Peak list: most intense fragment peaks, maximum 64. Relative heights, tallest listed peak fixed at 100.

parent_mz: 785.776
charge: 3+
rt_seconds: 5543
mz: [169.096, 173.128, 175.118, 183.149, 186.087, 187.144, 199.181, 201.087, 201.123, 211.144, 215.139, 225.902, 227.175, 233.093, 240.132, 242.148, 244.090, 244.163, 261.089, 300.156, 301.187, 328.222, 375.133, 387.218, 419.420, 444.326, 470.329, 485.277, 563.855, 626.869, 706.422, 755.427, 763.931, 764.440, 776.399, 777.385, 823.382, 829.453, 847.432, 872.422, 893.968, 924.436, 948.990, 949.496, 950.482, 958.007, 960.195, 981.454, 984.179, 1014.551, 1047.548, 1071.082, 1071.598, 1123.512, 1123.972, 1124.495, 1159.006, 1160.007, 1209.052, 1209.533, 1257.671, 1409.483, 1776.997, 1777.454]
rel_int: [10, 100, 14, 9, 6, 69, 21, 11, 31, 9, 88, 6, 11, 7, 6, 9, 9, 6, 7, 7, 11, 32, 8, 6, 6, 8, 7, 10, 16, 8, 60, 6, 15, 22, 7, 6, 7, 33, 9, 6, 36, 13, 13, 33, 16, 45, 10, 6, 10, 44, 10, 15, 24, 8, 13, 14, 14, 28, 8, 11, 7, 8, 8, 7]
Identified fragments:
y1+ 175.12
y9++ 563.86
y12++ 706.42
y13++ 763.93
y15++ 893.97
y16++ 958.01
y17++ 1014.55
y18++ 1071.08
b2+ 215.14
b3+ 328.22
b7+ 829.45
y13-NH3++ 755.43
y16-H2O++ 948.99
y16-NH3++ 949.50
a2+ 187.14
int(PL-CO) 183.15
int(LI-CO) 199.18
int(PL) 211.14
int(LI) 227.18
int(EM-CO) 233.09
int(IQ) 242.15
int(EM) 261.09
Putative IDs:
#1 TLIIQEMDGVEPVLYPLLRR | 0.90
Modifications: none
Share of listed intensity explained: 53%
Backbone bonds with an ion: 8 of 19
Protein: Cytoplasmic dynein 2 heavy chain 1 (DYNC2H1, Q8NCM8)
Observed mass: 2354.306 Da
Order not fixed by the main ion series: T1-L2, E6-M7, G9-E11, P12-R19

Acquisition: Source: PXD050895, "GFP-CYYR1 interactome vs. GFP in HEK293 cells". Species: Homo sapiens. Sample conditions: strain: HEK293; material: cell lysate; extract: GFP-Trap affinity pull-down. Digestion enzyme: trypsin. Run on Q Exactive HF-X, fragmented with HCD.